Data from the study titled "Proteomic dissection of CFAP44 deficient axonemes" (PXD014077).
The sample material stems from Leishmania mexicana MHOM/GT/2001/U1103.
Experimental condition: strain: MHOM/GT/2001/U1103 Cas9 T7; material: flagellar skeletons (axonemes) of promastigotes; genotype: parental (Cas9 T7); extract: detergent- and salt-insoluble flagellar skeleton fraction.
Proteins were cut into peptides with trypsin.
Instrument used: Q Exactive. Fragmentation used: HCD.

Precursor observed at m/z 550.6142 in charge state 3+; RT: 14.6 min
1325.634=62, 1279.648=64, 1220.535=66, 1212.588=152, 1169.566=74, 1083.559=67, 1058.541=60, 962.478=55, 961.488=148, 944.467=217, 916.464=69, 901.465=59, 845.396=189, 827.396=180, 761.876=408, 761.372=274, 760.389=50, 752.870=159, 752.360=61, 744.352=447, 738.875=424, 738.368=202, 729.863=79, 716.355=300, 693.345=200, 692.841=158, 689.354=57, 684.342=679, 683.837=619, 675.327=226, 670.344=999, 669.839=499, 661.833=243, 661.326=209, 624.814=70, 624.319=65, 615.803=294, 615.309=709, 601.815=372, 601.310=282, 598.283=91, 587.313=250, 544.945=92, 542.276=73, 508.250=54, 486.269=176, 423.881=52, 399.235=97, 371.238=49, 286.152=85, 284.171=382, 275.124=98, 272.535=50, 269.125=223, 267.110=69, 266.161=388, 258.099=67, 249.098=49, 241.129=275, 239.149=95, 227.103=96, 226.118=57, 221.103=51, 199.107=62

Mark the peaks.
y2 +HK 284.171
b2 +RE 286.152
b3 +I 399.235
b4 +S 486.269
b5 +E 615.309
b6 +E 744.352
b7 +T 845.396
b8 +V 944.467
b11^2+ +REH 683.837
b12^2+ +H 752.360
y2-H2O 266.161
y5-NH3 689.354
y12-H2O^2+ 738.368
b2-NH3 269.125
b5-NH3 598.283
b7-H2O 827.396
b9-NH3^2+ 542.276
b10-NH3 1212.588
b11-NH3^2+ 675.327
a3 371.238
a5 587.313
a6 716.355
precursor-NH3^3+ 544.945
b11^2+ M+1 684.342

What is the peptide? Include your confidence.
REISEETVREHHK
Est. probability: 0.90